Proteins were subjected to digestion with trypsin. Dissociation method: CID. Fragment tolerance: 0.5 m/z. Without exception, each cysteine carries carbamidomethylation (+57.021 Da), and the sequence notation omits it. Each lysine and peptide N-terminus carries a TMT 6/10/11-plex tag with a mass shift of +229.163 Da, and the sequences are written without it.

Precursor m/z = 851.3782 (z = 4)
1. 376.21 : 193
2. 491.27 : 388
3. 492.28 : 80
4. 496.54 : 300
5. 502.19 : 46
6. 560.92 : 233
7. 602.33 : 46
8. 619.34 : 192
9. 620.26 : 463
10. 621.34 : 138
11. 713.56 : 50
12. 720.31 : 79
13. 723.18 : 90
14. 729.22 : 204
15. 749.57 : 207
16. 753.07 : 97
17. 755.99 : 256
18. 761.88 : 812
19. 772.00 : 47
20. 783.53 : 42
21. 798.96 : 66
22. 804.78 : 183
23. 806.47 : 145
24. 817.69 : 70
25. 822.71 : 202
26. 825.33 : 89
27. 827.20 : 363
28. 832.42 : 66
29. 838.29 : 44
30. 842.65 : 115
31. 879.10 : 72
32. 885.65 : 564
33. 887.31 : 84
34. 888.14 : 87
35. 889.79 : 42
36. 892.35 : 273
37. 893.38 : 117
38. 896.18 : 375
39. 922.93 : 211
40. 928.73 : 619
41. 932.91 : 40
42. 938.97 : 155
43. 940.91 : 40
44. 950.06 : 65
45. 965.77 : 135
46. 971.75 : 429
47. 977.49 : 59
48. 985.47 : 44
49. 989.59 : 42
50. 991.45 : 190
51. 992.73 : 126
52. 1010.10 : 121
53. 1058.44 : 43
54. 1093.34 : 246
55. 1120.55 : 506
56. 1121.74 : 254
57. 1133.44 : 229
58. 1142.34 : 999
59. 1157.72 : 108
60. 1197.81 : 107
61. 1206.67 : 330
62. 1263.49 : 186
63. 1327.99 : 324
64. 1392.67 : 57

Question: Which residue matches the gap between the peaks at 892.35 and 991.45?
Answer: Peak-to-peak difference 99.10; matches valine (V), residue mass 99.07.

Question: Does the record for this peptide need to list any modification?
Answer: Yes, this peptide carries phosphorylation on S18.

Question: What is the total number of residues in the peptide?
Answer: A total of 25 residues.

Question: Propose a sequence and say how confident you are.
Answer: EFITGDVEPTDAESAWHS(+79.97)ENEEEDK, probability 0.90; EFITGDVEPTDAES(+79.97)AWHSENEEEDK, probability 0.05
Positional isomers that this scan does not fully resolve.

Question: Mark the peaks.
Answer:
- 376.21: y1
- 491.27: y2
- 492.28: y2 13C
- 496.54: b7(2+) or y6(2+)
- 619.34: b3
- 620.26: y3
- 621.34: y3 13C
- 713.56: y9(2+)
- 720.31: b4
- 753.07: b12(2+)
- 761.88: y17(3+)
- 804.78: y18(3+)
- 806.47: y10(2+)
- 817.69: b13(2+)
- 827.20: precursor-98(4+)
- 885.65: y12(2+)
- 887.31: b15-18(2+)
- 892.35: b6
- 893.38: b6 13C
- 896.18: b15(2+) or y22-98(3+)
- 928.73: y22(3+)
- 940.91: y13-18(2+)
- 950.06: y13(2+)
- 985.47: y14(2+)
- 989.59: b16(2+)
- 991.45: b7
- 1093.34: y16(2+) or y17-98(2+)
- 1120.55: b8
- 1121.74: b8 13C
- 1142.34: y17(2+)
- 1206.67: y18(2+)
- 1263.49: b20(2+)
- 1327.99: b21(2+)

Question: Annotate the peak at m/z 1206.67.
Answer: The annotation at m/z 1206.67 is y18(2+), which stands for the last 18 residues (EPTDAESAWHSENEEEDK), charge 2+.